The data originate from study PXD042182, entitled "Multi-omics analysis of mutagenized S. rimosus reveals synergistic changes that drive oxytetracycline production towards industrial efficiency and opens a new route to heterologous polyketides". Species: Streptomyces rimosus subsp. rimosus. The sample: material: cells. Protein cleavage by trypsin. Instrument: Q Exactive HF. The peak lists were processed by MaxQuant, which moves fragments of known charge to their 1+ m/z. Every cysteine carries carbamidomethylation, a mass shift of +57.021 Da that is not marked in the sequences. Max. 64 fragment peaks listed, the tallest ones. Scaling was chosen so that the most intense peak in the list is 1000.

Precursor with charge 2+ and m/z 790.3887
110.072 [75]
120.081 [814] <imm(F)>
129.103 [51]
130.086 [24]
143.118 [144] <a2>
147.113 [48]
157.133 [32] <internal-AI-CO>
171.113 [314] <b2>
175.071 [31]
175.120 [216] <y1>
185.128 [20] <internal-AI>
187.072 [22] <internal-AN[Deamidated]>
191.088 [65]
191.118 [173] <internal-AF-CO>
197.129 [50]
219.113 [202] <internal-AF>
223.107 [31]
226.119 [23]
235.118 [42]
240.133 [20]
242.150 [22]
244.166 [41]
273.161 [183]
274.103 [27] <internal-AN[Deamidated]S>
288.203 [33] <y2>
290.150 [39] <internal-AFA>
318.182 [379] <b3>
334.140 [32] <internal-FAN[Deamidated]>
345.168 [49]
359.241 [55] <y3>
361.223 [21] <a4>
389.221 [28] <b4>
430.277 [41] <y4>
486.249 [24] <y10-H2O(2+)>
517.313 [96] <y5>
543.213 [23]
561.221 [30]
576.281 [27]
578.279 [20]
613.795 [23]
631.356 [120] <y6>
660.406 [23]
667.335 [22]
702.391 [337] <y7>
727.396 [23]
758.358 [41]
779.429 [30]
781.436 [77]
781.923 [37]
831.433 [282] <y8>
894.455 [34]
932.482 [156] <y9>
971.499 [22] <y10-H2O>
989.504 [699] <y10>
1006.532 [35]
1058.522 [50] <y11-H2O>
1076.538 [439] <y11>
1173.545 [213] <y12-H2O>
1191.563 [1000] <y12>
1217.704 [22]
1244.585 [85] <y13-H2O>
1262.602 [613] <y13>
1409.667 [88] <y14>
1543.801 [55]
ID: VAFAN[Deamidated]SGTEANSAAIR
Probability correct: 99%
Modifications: deamidation on N5 | Monoisotopic mass: 1578.7638 Da | Precursor mass error: -0.6 ppm | Intensity explained: 84% | Bond coverage: 14 of 15 | Neutral mass: 1578.763 Da | Residues the ladder does not order: V1-A2